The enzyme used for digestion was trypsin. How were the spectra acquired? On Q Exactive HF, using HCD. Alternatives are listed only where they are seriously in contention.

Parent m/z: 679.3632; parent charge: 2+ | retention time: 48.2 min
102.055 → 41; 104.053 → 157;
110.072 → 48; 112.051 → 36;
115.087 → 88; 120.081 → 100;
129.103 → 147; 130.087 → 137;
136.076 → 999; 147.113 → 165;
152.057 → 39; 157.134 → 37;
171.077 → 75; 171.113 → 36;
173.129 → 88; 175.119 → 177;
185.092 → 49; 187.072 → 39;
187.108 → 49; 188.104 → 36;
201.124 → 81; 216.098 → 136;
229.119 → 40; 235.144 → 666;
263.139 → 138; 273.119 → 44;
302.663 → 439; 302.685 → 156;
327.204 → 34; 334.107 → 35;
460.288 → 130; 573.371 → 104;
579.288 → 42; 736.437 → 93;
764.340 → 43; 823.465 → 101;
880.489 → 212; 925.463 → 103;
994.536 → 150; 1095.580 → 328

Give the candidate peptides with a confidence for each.
YVTNGSYLATIR, probability 99%

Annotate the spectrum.
136.076 imm Y | 235.144 a2 | 1095.580 y10 | 880.489 y8 | 175.119 y1 | 994.536 y9 | 263.139 b2 | 216.098 internal TN | 460.288 y4 | 573.371 y5 | 823.465 y7 | 736.437 y6 | 173.129 internal VT-CO | 201.124 internal VT | 273.119 internal TNG | 188.104 internal TN-CO

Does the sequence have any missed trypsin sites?
No.

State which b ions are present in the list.
b2.

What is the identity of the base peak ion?
m/z 136.076: imm Y, the immonium ion of tyrosine.